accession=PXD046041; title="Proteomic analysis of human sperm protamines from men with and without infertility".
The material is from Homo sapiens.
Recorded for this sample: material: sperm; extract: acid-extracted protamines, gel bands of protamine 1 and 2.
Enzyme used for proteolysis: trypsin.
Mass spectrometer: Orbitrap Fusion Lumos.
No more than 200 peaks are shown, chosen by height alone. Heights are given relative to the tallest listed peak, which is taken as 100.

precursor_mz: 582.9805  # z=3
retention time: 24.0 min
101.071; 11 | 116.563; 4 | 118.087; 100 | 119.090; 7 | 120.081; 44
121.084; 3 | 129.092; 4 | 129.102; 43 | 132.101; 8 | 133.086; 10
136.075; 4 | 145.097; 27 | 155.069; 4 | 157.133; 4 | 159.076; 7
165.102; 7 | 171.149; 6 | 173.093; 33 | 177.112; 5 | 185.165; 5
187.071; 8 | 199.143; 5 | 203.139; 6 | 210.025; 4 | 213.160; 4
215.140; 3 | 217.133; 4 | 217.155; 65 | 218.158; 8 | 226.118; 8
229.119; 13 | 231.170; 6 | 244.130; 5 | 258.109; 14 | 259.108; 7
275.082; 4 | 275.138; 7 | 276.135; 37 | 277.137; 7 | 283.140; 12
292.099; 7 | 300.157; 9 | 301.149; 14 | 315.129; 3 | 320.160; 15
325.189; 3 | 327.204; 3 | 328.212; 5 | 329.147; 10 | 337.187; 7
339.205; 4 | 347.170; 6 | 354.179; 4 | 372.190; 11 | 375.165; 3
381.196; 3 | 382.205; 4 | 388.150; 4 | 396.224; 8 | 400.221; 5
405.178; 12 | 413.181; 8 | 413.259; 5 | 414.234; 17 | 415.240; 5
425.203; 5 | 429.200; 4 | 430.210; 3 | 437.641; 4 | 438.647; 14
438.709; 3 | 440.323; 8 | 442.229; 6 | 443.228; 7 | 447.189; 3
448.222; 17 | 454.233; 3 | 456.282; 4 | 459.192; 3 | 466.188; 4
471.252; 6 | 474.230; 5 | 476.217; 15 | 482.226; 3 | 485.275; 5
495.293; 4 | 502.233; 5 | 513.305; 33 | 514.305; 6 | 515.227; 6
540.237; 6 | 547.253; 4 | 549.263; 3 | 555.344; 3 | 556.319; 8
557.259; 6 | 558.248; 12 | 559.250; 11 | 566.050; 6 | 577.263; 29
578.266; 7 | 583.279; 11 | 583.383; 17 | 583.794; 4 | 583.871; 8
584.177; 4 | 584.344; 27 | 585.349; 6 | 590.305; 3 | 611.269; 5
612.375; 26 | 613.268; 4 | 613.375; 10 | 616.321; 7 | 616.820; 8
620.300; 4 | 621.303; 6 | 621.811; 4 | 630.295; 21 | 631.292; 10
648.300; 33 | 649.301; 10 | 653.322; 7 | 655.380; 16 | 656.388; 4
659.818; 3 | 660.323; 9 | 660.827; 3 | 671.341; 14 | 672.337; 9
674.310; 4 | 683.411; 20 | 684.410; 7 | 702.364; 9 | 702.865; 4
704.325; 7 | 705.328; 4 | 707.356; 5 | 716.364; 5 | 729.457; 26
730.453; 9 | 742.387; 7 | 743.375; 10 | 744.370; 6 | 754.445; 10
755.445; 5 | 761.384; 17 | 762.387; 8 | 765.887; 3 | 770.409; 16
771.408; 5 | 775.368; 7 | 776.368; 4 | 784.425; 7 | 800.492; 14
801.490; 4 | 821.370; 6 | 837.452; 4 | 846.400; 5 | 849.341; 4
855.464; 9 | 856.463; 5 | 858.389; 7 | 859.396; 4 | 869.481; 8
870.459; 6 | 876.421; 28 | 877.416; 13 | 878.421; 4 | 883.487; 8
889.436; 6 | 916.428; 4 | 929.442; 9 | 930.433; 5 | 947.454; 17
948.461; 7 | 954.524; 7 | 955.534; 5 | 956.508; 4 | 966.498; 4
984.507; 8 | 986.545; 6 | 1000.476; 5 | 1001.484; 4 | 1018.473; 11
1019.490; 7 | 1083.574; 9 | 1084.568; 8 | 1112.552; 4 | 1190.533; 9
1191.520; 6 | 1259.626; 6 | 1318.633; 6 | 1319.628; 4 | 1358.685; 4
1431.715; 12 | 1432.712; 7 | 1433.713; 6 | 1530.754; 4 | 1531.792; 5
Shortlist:
  TAFQEALDAAGDKLVVV (prob. 99%)
Calculated mass: 1745.9200 Da
Mass error: -0.2 ppm
Intensity explained: 50%
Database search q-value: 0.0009
Source protein: Thioredoxin (TXN, P10599)
Location: 9-25
Protein's organism: Homo sapiens
Observed mass: 1745.920 Da
Specificity: one end was not made by the enzyme
Matched peaks: 118.087 -> y1, 217.155 -> y2, 120.081 -> Imm-F, 276.135 -> int FQ, 648.300 -> b6, 173.093 -> b2, 577.263 -> b5, 876.421 -> b8, 145.097 -> a2, 729.457 -> y7, 630.295 -> b6-H2O, 761.384 -> b7, 414.234 -> int GDKL, 947.454 -> b9, 448.222 -> b4, 476.217 -> int AFQE, 320.160 -> b3, 800.492 -> y8, 301.149 -> int GDK, 258.109 -> int QE, 229.119 -> int LD, 405.178 -> int FQE, 1431.715 -> b14, 1018.473 -> b10, 372.190 -> int AGDK, 101.071 -> Imm-Q, 649.301 -> b6 13C, 329.147 -> int QEA, 743.375 -> b7-H2O, 730.453 -> y7 13C, 929.442 -> b9-H2O, 1190.533 -> b12, 300.157 -> int ALD, 218.158 -> y2 13C, 440.323 -> int KLVV, 762.387 -> b7 13C, 187.071 -> int DA, 1432.712 -> b14 13C, 277.137 -> int FQ 13C, 948.461 -> b9 13C, 159.076 -> int DA-CO, 119.090 -> y1 13C, 578.266 -> b5 13C, 858.389 -> b8-H2O, 986.545 -> y10, 1318.633 -> b13, 347.170 -> int AFQ, 1433.713 -> b14 13C2, 442.229 -> int QEAL, 716.364 -> b14++, 244.130 -> int DK, 1000.476 -> b10-H2O, 930.433 -> b9-NH3, 199.143 -> y2-H2O, 415.240 -> int GDKL 13C, 707.356 -> b14-H2O++, 485.275 -> y10-NH3++, 185.165 -> int LV-CO, 859.396 -> b8-H2O 13C, 1319.628 -> b13 13C, 213.160 -> int LV, 801.490 -> y8 13C, 1001.484 -> b10-H2O 13C, 456.282 -> int DKLV, 429.200 -> int EALD, 659.818 -> b13++, 315.129 -> int DAAG, 121.084 -> Imm-F 13C, 765.887 -> b15++, 430.210 -> b4-H2O